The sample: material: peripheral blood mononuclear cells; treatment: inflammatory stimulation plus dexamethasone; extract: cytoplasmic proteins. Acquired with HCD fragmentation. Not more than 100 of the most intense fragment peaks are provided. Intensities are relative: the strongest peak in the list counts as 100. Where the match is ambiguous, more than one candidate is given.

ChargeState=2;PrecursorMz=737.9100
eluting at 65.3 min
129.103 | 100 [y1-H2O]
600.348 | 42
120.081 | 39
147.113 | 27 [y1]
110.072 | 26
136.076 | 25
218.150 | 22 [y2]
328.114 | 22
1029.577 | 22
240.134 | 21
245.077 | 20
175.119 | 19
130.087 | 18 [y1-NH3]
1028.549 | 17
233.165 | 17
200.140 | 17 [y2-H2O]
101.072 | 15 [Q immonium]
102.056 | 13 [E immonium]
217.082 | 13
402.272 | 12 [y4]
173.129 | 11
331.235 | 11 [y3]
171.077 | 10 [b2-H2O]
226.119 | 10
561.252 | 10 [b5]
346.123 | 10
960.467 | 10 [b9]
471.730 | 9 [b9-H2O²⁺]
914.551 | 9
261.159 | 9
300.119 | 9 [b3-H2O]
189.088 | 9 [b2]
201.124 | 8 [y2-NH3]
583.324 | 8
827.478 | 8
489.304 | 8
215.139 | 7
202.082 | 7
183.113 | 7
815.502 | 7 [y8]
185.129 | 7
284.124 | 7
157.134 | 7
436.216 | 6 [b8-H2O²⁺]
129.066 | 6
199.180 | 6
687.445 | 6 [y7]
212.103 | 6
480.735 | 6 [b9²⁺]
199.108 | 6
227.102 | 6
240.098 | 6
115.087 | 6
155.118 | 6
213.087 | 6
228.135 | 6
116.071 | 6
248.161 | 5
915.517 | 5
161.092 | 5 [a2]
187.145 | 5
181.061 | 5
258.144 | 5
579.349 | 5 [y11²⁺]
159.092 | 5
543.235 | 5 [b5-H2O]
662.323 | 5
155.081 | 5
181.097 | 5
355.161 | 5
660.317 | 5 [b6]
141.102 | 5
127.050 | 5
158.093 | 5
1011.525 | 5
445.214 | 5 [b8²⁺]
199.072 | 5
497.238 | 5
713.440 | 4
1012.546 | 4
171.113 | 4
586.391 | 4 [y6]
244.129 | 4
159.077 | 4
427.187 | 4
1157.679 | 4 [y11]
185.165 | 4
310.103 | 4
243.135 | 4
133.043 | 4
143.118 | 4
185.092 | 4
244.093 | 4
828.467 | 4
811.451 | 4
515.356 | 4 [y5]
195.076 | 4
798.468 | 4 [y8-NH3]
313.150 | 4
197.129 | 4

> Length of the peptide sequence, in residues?
The peptide is 14 residues long.

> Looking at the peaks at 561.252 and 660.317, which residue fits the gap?
Subtraction gives 99.065, which matches the residue mass of valine (V) (99.068).

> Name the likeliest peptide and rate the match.
TSEKDVQTALALAK - near certain, 99%
Probable second peptide in the scan: DETVNSNIPTNLR (2+, m/z 736.87): 175.12 -> y1, 245.08 -> b2, 346.12 -> b3, 600.35 -> y5, 827.48 -> y7, 1028.55 -> y9